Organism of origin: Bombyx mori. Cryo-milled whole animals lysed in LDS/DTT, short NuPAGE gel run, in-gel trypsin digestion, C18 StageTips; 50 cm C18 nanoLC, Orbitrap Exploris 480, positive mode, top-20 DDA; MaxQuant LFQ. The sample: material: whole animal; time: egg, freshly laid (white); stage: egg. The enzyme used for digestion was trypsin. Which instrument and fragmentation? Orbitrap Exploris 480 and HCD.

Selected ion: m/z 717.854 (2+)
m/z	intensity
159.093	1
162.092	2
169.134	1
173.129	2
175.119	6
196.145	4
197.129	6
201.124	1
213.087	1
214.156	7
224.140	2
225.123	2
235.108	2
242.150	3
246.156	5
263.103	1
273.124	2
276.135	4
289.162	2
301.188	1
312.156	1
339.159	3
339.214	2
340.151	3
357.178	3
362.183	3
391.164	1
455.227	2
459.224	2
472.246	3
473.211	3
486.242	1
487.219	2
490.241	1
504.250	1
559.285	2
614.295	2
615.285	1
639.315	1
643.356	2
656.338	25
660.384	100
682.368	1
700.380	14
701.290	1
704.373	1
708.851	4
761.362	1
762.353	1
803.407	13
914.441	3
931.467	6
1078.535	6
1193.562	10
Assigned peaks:
175.12: y1
246.16: y2
559.29: y5
656.34: y6
803.41: y7
931.47: y8
1078.54: y9
1193.56: y10
242.15: b2
357.18: b3
504.25: b4
455.23: y4-17
639.32: y6-17
914.44: y8-17
224.14: b2-18
225.12: b2-17
340.15: b3-17
487.22: b4-17
614.30: b5-18
615.29: b5-17
761.36: b6-18
762.35: b6-17
214.16: a2
708.85: precursor-18^2
235.11: int. DF-28
263.10: int. DF
276.14: int. FQ
391.16: int. DFQ
Possible sequences:
#1 QLDFQFPSPEAR [0.99]
Intensity explained: 42% | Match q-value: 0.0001